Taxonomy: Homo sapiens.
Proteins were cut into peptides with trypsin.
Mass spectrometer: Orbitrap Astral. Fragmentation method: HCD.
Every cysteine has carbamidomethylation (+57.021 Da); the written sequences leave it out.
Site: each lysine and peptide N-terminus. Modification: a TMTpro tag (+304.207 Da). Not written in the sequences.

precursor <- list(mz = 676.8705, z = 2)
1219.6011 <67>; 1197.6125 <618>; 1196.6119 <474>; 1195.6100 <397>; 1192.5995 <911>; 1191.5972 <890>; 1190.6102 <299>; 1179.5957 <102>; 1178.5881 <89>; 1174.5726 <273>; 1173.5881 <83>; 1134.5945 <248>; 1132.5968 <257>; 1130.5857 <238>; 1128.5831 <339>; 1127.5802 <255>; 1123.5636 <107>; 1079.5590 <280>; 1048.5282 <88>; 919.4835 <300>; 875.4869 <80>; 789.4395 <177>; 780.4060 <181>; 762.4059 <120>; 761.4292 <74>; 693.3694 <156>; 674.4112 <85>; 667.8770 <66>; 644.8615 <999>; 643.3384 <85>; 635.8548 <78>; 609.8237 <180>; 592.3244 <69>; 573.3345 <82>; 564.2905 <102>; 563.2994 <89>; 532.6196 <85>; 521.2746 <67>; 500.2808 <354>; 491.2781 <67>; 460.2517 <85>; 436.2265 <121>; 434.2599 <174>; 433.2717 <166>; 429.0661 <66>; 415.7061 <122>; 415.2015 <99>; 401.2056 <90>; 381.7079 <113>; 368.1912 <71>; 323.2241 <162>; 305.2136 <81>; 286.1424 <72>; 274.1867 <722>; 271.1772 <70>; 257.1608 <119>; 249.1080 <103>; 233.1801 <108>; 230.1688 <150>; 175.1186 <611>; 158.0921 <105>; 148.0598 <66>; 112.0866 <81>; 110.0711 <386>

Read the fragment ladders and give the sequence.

Precursor m/z = 676.8705, charge = 2+, neutral mass = 1351.726 Da.

y-ion series, C-terminus onward, starting at 19.018 (water plus a proton):
y1 175.1186: +156.1008 = R
y2 274.1867: +99.0681 = V
y ion 460.2517: +186.0650 = a gap that may be W, or A + D, or E + G (this step gives no order)
y ion 573.3345: +113.0828 = L/I
y ion 919.4835: +346.1490 = a gap, not read here
MH+ minus the last y ion: 433.25 = E with the terminal +304.21

Stepping through the b ions from the N-terminus, beginning from a proton (1.007):
b1 434.2599: +433.2526 = E with the terminal +304.21
b2 491.2781: +57.0182 = G
b3 592.3244: +101.0463 = T
b4 693.3694: +101.0450 = T
b5 780.4060: +87.0366 = S
b ion 1079.5590: +299.1530 = a gap that may be L/I + W (this step gives no order)
What is left from the last b ion to MH+ less water: 255.16 = a gap that may be R + V (this step gives no order)

Partial sequence: EGTTSL[gap 186.0650]VR. Any L could be I.

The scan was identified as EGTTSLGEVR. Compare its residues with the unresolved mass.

186.0650 Da is GE, whose residues add up to 186.064.
Whole peptide: calculated 1351.727 Da, measured 1351.726.

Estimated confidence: near certain, 99%
Annotated peaks: y2 (274.1867), y1 (175.1186), y9 (919.4835), b8 (1079.5590), b5 (780.4060), b1 (434.2599), b4 (693.3694), y2-NH3 (257.1608), y1-NH3 (158.0921), y4 (460.2517), y6-NH3 (643.3384), y5 (573.3345), Imm-R-NH3 (112.0866), cleaved tag (305.2136), b6-H2O (875.4869), b3 (592.3244), b2 (491.2781)